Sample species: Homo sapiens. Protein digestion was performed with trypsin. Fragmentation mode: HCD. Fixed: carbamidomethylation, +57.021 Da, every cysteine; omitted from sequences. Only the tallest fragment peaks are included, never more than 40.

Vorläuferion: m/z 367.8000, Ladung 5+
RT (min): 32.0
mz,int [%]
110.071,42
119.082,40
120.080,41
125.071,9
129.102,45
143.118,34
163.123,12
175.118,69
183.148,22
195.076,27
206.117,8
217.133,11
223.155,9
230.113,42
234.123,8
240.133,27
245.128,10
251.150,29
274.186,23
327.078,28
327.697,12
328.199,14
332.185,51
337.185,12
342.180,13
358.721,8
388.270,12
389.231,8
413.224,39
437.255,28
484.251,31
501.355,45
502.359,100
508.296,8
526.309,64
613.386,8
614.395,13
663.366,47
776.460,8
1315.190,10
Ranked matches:
#1 QKPFQSGSTPLHLTHR at M+1 (highly likely)
Share of listed intensity explained: 49%
Bonds covered: 5 of 15
Source protein: WD repeat and HMG-box DNA-binding protein 1 (WDHD1, O75717)
Stretches of unproven order: Q1-T9, P10-L11, T14-H15
Matched peaks: 110.07 is Imm-H, 120.08 is b2-H2O++, 175.12 is y1+, 217.13 is internal PF-CO, 223.16 is internal LH-CO, 240.13 is b2-NH3+, 245.13 is internal PF, 251.15 is internal LH, 332.19 is y5++, 337.19 is b3-NH3+, 413.22 is y3+, 437.26 is y7++, 484.25 is b4-NH3+, 508.30 is y4-H2O+, 526.31 is y4+, 663.37 is y5+